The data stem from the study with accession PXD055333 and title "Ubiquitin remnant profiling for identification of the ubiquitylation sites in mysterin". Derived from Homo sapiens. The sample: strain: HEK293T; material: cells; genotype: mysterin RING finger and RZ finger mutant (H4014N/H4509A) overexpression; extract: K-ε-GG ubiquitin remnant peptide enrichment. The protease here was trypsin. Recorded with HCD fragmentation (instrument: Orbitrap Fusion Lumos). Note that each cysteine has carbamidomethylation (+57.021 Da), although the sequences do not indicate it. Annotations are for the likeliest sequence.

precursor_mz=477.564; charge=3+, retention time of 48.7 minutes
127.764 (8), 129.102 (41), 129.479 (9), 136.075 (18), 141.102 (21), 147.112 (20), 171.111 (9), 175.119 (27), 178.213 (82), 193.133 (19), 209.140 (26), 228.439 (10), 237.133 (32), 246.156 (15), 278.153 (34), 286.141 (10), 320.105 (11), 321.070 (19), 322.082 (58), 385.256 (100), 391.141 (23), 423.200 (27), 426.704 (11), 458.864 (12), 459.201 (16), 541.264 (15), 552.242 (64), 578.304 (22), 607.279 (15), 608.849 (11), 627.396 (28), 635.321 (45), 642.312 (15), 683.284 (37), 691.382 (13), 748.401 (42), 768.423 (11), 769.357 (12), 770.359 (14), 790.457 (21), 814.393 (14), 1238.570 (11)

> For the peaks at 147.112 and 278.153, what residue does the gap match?
Taking the difference yields 131.041, in agreement with methionine (M), residue mass 131.040.

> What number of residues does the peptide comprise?
Its length is 11 residues.

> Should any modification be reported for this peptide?
Yes; a diglycine remnant of ubiquitin on K8.

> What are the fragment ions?
147.112 y1 | 278.153 y2 | 635.321 y4 | 748.401 y5 | 237.133 b2 | 423.200 b4 | 552.242 b5 | 683.284 b6 | 129.102 y1-H2O | 209.140 a2 | 286.141 internal-VAD

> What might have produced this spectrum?
#1 HVADEMLK(gg)DMK (0.99)

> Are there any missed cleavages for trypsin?
No site was missed.